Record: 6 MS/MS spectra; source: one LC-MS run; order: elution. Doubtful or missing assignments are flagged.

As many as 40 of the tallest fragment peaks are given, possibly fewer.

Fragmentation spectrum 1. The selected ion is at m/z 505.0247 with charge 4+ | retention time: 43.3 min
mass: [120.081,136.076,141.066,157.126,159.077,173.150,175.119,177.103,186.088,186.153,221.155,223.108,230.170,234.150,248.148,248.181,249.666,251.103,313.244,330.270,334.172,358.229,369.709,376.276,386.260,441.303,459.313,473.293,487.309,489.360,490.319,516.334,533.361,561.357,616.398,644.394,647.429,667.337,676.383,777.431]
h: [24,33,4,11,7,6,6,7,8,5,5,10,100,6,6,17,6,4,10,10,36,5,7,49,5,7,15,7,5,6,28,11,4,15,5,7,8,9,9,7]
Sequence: K(+229.16)TGQAAGFSYTDANK(+229.16) (confidence 65%); alternatively (+229.16)-KTGQAAGFSYTDANK(+229.16) (confidence 30%)
The doubt is over which residue is modified.
Peak annotations (best match):
mz,ion
230.17,cleaved tag
376.28,y1
136.08,immonium Y
490.32,y2
120.08,immonium F
561.36,y3
459.31,b2
516.33,b3
330.27,a1
223.11,internal-SY-CO
676.38,y4
186.09,internal-GQ
644.39,b4
777.43,y5
473.29,y2-NH3
159.08,internal-TG
441.30,b2-H2O
249.67,b3-H2O²⁺
616.40,a4
221.16,b2-H2O²⁺
141.07,internal-TG-H2O
251.10,internal-SY

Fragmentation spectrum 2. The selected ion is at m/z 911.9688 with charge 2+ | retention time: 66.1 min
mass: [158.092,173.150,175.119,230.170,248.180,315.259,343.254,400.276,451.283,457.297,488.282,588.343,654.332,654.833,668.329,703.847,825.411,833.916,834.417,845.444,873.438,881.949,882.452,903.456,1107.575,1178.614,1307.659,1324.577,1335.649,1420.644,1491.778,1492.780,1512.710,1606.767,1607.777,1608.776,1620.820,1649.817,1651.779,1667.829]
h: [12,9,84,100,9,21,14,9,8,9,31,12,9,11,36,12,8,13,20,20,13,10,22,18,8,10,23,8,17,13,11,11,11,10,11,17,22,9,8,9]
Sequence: (+229.16)-IGGHGAEYVAEALER, carrying a sodium ion in place of a proton (+21.982 Da) at an undetermined site (confidence 90%)
Peak annotations:
mz,ion
230.17,cleaved tag
175.12,y1
668.33,b11²⁺
488.28,y4
1307.66,a11
315.26,a1
845.44,a7
903.46,prec-NH3²⁺
1335.65,b11
343.25,b1
873.44,b7
158.09,y1-NH3
703.85,b12²⁺
400.28,b2
457.30,b3

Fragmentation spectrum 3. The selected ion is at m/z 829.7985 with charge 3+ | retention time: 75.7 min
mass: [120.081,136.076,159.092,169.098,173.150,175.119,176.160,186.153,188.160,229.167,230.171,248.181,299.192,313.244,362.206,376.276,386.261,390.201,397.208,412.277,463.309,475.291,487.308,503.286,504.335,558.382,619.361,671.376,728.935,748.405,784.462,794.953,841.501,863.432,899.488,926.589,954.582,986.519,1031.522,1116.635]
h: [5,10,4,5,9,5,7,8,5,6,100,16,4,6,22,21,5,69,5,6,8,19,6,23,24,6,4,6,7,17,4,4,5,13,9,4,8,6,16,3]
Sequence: (+229.16)-C(+57.02)IPALDSLK(+229.16)PAN(+0.98)EDQK(+229.16) (confidence 99%)
Peak annotations:
mz,ion
230.17,cleaved tag
390.20,b1
504.34,y2
503.29,b2
362.21,a1
376.28,y1
475.29,a2
748.41,y4
1031.52,y7
863.43,y5
899.49,b6
728.94,b9²⁺
487.31,y2-NH3
671.38,b4
986.52,b7
558.38,internal-SLK(+229.16)
397.21,internal-PALD
169.10,internal-PA
619.36,y3
794.95,y10²⁺
784.46,b5

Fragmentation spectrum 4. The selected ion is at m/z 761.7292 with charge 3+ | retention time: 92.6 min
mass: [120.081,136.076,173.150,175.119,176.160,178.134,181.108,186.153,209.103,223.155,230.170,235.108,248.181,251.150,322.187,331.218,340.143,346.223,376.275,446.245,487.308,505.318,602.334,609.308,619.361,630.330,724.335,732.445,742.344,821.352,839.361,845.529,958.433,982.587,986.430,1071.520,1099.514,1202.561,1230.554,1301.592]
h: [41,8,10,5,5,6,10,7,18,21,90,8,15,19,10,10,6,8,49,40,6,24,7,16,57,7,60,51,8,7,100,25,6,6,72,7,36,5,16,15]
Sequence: (+229.16)-TDYDN(+0.98)FLMAHLINEK(+229.16) (confidence 99%)
Peak annotations:
mz,ion
839.36,b5
230.17,cleaved tag
986.43,b6
724.34,b4
619.36,y3
732.45,y4
376.28,y1
120.08,immonium F
446.25,b2
1099.51,b7
845.53,y5
505.32,y2
223.16,internal-HL-CO
251.15,internal-HL
209.10,internal-AH
609.31,b3
1230.55,b8
1301.59,b9
181.11,internal-AH-CO
322.19,internal-AHL
331.22,b1
136.08,immonium Y
1071.52,a7
602.33,y3-NH3
821.35,b5-H2O
487.31,y2-H2O
340.14,internal-MAH
982.59,y6
958.43,a6
1202.56,a8

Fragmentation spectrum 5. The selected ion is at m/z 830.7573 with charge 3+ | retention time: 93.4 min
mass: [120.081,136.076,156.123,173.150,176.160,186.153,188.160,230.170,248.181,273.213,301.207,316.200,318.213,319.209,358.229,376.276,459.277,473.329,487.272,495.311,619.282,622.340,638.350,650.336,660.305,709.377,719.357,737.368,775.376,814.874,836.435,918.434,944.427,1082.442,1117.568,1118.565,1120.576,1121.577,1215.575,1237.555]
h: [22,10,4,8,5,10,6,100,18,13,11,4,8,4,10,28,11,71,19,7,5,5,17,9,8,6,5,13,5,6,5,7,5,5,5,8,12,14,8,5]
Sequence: (+229.16)-AGEYSVTYDGFNTFTIPK(+229.16) with a sodium ion in place of a proton (+21.982 Da) (unlocalised) (confidence 90%)
Peak annotations:
mz,ion
230.17,cleaved tag
473.33,y2
376.28,y1
120.08,immonium F
487.27,b3
737.37,b5
273.21,a1
301.21,b1
459.28,a3
136.08,immonium Y
358.23,b2
650.34,b4
709.38,a5
622.34,a4
1237.56,b9
836.44,b6
719.36,b5-H2O

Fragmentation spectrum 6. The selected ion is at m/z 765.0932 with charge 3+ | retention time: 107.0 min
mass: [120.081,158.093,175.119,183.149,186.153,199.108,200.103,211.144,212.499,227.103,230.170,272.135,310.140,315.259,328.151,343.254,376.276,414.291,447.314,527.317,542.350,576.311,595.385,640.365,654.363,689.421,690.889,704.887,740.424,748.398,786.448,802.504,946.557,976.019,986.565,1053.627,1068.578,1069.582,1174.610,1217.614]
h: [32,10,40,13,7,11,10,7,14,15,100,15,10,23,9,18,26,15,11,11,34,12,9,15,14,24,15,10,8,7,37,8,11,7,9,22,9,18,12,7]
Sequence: (+229.16)-IAQFLSGIPETVPLSTVNR, carrying a sodium ion in place of a proton (+21.982 Da) at an undetermined site (confidence 90%)
Peak annotations:
mz,ion
230.17,cleaved tag
175.12,y1
786.45,y7
542.35,b3
120.08,immonium F
689.42,b4
315.26,a1
343.25,b1
272.14,y2-NH3
414.29,b2
183.15,internal-IP-CO
576.31,y5
946.56,b7
200.10,internal-AQ
158.09,y1-NH3
986.57,y9
802.50,b5
211.14,internal-IP
1217.61,y11-NH3
976.02,y18²⁺

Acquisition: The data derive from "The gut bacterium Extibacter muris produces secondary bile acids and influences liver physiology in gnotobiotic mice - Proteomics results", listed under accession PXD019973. The analysed material came from Mus musculus. The digestion used trypsin. Note that the instrument was Q Exactive HF.